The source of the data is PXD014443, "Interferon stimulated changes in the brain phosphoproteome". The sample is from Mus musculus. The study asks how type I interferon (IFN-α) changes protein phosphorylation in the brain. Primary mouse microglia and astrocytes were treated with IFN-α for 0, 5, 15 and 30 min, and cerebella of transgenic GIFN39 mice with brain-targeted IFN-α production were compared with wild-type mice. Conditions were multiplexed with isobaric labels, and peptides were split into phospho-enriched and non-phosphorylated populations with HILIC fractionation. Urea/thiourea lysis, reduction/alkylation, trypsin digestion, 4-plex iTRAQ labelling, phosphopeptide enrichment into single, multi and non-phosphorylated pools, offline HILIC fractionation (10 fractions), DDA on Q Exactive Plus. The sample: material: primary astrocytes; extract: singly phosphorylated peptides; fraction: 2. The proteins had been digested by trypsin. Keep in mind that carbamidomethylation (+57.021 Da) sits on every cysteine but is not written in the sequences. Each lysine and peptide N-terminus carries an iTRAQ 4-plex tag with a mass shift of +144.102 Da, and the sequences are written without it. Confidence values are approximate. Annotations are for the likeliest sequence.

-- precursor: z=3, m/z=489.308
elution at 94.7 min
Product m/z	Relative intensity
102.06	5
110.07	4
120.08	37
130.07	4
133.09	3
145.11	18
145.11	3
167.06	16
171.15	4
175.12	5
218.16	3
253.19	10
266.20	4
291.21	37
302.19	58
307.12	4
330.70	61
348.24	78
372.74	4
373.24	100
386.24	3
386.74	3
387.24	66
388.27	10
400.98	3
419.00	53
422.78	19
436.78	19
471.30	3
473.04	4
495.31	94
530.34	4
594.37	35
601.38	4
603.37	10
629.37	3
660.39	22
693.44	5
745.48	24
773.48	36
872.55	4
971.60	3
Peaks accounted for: 291.21 y(1), 348.24 y(2), 495.31 y(3), 594.37 y(4), 693.44 y(5), 603.37 b(3), 302.19 b(3)^2, 660.39 b(4), 330.70 b(4)^2, 773.48 b(5), 387.24 b(5)^2, 872.55 b(6), 436.78 b(6)^2, 745.48 a(5), 120.08 imm(F), 145.11 cleaved tag
Top hit: AKDGLVVFGK
Certainty: very strong
Theoretical neutral mass: 1464.9030 Da
Matched intensity: 68%
Backbone bonds with an ion: 7 of 9
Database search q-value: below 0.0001
Species: Mus musculus
Measured neutral mass: 1464.902 Da
Order not shown by the fragments: A1-D3